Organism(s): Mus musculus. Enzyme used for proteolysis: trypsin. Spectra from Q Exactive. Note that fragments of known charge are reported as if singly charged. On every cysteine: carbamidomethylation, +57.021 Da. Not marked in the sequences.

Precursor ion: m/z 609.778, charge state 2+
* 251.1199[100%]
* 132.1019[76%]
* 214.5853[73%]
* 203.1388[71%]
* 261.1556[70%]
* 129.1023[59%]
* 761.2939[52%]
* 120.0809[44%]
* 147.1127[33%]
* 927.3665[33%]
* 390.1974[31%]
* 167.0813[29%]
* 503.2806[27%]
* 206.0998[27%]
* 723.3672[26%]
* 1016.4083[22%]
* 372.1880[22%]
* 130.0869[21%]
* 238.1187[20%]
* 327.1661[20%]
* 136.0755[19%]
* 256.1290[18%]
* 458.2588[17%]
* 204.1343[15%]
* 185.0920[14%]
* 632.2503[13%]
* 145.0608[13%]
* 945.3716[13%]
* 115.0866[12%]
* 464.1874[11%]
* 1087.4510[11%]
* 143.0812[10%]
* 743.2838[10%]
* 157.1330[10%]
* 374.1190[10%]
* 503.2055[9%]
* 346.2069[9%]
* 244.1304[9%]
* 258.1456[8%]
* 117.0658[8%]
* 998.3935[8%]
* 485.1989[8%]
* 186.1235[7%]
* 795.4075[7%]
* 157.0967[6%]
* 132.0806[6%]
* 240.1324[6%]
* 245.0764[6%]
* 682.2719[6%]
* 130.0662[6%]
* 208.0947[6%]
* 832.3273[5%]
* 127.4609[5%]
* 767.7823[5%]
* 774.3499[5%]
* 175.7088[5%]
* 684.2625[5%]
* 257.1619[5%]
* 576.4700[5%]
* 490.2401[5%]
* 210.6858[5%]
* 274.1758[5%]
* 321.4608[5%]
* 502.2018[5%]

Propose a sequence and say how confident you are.
GSDKDEEPSAAL - 0.99

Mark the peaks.
- 117.0658: a2
- 132.1019: y1
- 145.0608: b2
- 203.1388: y2
- 238.1187: internal PSA-18
- 256.1290: internal PSA
- 274.1758: y3
- 327.1661: internal PSAA
- 374.1190: internal DEE
- 458.2588: y5
- 464.1874: b9-18^2+
- 485.1989: b5-18
- 503.2055: b5
- 632.2503: b6
- 743.2838: b7-18
- 761.2939: b7
- 927.3665: b9-18
- 945.3716: b9
- 998.3935: b10-18
- 1016.4083: b10
- 1087.4510: b11

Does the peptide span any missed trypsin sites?
Missed cleavage count: 1; located after K4.

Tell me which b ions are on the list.
b2, b5, b6, b7, b9, b10 and b11.

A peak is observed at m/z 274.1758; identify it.
m/z 274.1758 is identified as y3, representing the last 3 residues (AAL), charge 1+.